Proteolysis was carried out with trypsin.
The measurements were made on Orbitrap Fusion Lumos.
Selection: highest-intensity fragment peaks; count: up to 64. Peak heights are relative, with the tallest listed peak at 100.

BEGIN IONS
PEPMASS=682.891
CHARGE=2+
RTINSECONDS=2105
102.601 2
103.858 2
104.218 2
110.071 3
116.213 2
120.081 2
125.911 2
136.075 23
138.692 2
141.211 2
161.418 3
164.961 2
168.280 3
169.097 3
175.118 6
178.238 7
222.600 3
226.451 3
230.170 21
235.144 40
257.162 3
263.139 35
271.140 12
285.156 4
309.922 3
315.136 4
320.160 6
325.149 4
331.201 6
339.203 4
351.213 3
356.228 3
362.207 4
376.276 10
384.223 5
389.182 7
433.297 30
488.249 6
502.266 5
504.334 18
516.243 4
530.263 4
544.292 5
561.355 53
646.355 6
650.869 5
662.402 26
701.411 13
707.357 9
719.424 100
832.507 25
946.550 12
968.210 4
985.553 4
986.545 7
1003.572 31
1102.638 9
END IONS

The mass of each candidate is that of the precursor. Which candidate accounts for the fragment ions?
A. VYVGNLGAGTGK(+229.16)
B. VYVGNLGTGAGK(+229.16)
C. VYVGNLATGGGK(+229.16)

VYVGNLGTGAGK(+229.16), labeled B. Matched b and y ions by option: 11 for A, 13 for B and 10 for C.

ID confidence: near certain, 99%
Fragment ions: y6+ at 719.424, y4+ at 561.355, a2+ at 235.144, b2+ at 263.139, y9+ at 1003.572, y2+ at 433.297, y5+ at 662.402, y7+ at 832.507, Imm-Y at 136.075, whole tag at 230.170, y3+ at 504.334, y6-H2O+ at 701.411, y8+ at 946.550, int. VGN at 271.140, y1+ at 376.276, y10+ at 1102.638, y9-NH3+ at 986.545, int. YVG at 320.160, b6+ at 646.355, int. VGNL at 384.223, int. GNL at 285.156, y9-H2O+ at 985.553, b3+ at 362.207, b5-NH3+ at 516.243, y6-H2O++ at 351.213